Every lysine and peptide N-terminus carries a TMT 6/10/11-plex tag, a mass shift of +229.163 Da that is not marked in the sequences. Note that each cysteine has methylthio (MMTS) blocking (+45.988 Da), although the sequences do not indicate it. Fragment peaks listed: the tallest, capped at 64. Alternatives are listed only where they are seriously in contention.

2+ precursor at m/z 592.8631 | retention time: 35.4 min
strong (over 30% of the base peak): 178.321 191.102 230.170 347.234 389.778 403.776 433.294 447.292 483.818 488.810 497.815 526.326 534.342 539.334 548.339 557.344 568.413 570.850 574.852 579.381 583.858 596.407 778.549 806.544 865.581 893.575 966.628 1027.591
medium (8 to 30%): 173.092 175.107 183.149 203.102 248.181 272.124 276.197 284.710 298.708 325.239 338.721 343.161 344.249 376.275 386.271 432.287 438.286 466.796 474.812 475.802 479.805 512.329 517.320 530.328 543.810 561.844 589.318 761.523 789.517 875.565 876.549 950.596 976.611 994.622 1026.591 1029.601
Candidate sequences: {"RPIPISTTA": "high"}
Modified residues: only the fixed ones | Elemental formula: C50[13C]4H94N13[15N]O15 | Precursor mass error: -0.9 ppm | Explained intensity: 58% | From protein: LIM domain-binding protein 3 (Ldb3, Q9JKS4) | Residues: 85-93 | Species: Mus musculus | Residues whose order the peaks leave open: P2-I3
Peak annotations: y2 191.102; y6 589.318; b1 386.271; b3 596.407; b4^2 347.234; b5 806.544; b5^2 403.776; b6 893.575; b6^2 447.292; b7 994.622; b7^2 497.815; b8^2 548.339; y2-H2O 173.092; b3-NH3 579.381; b4-NH3^2 338.721; b5-NH3 789.517; b6-H2O 875.565; b6-NH3 876.549; b6-H2O^2 438.286; b7-H2O 976.611; b7-H2O^2 488.810; b8-H2O^2 539.334; a3 568.413; a5 778.549; a6 865.581; a7 966.628; prec-H2O^2 583.858; internal TT-CO 175.107; internal TT 203.102; cleaved tag 230.170

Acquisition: The sample was taken from Mus musculus. Digestion: trypsin. Spectrometer: Orbitrap Fusion Lumos.